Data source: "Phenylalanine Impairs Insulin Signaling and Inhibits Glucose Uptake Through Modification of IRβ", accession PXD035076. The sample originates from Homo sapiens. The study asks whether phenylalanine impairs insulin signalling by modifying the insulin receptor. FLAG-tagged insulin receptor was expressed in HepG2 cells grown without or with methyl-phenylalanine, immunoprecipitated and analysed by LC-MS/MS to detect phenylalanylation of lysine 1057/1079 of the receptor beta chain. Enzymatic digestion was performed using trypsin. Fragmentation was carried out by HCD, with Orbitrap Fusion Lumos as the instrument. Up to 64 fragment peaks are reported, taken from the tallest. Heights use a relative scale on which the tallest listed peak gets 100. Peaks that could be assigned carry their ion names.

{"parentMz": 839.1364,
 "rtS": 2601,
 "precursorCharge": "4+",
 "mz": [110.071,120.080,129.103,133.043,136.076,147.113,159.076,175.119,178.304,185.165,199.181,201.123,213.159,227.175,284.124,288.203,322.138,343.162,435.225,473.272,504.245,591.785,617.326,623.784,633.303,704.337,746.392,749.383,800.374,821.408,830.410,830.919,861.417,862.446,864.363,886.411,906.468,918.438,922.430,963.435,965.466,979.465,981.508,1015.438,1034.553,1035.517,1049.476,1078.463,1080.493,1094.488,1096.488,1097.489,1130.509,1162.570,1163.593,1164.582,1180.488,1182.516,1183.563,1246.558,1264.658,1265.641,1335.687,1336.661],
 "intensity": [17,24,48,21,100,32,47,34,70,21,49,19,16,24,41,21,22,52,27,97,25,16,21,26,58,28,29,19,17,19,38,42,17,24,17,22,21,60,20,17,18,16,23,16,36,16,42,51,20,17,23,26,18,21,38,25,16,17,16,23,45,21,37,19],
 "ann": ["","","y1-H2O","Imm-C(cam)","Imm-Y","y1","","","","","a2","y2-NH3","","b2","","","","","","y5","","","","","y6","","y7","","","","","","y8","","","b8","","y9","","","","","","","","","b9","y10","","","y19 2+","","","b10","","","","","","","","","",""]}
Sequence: ILDSVEDNYIVLNKD[Carbamidomethyl]DNEEC[Carbamidomethyl]GDIC[Carbamidomethyl]PGTAK 10%; ILDSVEDNYIVLNKDD[Carbamidomethyl]NEEC[Carbamidomethyl]GDIC[Carbamidomethyl]PGTAK 10%; ILDSVEDNYIVLNKDDNEE[Carbamidomethyl]C[Carbamidomethyl]GDIC[Carbamidomethyl]PGTAK 5%; ILDSVEDNYIVLNKDDNE[Carbamidomethyl]EC[Carbamidomethyl]GDIC[Carbamidomethyl]PGTAK 5%
Same sequence; the site is what is uncertain.